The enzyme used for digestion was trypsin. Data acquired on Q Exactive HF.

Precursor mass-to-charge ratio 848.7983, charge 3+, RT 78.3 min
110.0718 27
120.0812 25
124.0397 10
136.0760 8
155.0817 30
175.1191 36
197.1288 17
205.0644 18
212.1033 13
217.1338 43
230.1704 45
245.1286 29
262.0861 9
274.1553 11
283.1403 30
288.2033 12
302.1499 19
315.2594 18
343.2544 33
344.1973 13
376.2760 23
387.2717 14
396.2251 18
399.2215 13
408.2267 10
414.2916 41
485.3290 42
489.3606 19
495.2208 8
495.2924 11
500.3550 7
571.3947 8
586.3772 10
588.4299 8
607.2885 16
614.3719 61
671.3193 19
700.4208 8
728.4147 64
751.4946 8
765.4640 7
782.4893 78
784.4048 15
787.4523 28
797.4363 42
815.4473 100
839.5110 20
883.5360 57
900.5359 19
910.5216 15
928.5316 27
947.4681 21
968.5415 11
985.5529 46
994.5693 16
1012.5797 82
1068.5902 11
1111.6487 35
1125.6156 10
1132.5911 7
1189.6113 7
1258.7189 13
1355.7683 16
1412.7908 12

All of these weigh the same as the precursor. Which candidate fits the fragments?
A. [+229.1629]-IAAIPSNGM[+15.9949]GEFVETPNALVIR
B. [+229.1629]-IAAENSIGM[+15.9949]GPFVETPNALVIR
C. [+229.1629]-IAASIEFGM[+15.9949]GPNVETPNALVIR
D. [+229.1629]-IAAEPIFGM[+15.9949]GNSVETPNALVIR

Answer: B

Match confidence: 99%
Fragment ions: 815.45 is b6; 1012.58 is y9; 782.49 is y7; 728.41 is b5; 614.37 is b4; 883.54 is y8; 985.55 is b8; 230.17 is tag ion; 217.13 is int(PF-CO); 797.44 is b6-H2O; 485.33 is b3; 414.29 is b2; 175.12 is y1; 1111.65 is y10; 343.25 is b1; 283.14 is int(PNA); 155.08 is int(GP); 245.13 is int(PF); 787.45 is a6; 928.53 is b7; 120.08 is Imm-F; 900.54 is a7; 302.15 is int(GPF); 396.23 is int(PNAL); 205.06 is int(GM[+15.9949]); 315.26 is a1; 994.57 is y9-H2O; 1355.77 is y12; 910.52 is b7-H2O; 387.27 is y3; 212.10 is int(PN); 344.20 is int(PFV); 1258.72 is y11; 1412.79 is y13; 288.20 is y2; 495.29 is int(PNALV); 1068.59 is b9-CH4SO; 586.38 is a4; 1125.62 is b10-CH4SO; 262.09 is int(GM[+15.9949]G); 571.39 is y5; 700.42 is a5; 500.36 is y4; 1132.59 is b9; 1189.61 is b10; 765.46 is y7-NH3